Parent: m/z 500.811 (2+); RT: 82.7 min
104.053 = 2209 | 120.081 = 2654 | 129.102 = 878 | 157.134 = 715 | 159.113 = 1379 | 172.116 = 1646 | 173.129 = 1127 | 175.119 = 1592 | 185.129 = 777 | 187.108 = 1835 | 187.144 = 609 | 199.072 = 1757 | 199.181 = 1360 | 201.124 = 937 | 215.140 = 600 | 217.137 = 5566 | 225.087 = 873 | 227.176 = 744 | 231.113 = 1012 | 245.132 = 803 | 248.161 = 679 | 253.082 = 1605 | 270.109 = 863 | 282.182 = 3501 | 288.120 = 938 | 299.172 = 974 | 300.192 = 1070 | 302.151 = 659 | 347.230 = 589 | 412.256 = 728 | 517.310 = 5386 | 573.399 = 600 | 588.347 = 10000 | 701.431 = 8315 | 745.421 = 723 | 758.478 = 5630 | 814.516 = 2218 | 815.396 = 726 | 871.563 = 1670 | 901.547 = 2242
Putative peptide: VSILAGTLAR
Conf.: secure, 99%
Molecular formula: C44H81N13O13 | Explained intensity: 57% | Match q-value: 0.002
Assignments: 588.347 (y6), 701.431 (y7), 517.310 (y5), 282.182 (b3-18), 901.547 (y9), 814.516 (y8), 187.108 (b2), 175.119 (y1), 159.113 (a2), 199.181 (IL-28 internal), 173.129 (SI-28 internal), 300.192 (b3), 201.124 (SI internal), 185.129 (LA internal), 227.176 (IL internal), 157.134 (LA-28 internal), 187.144 (TL-28 internal), 215.140 (TL internal)

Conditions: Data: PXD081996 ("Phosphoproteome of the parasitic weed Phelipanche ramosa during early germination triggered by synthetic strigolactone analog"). Conditions of this sample: organism: Phelipanche ramosa; material: seeds. Protease used: trypsin. Instrument = Orbitrap Exploris 240; fragmentation = HCD.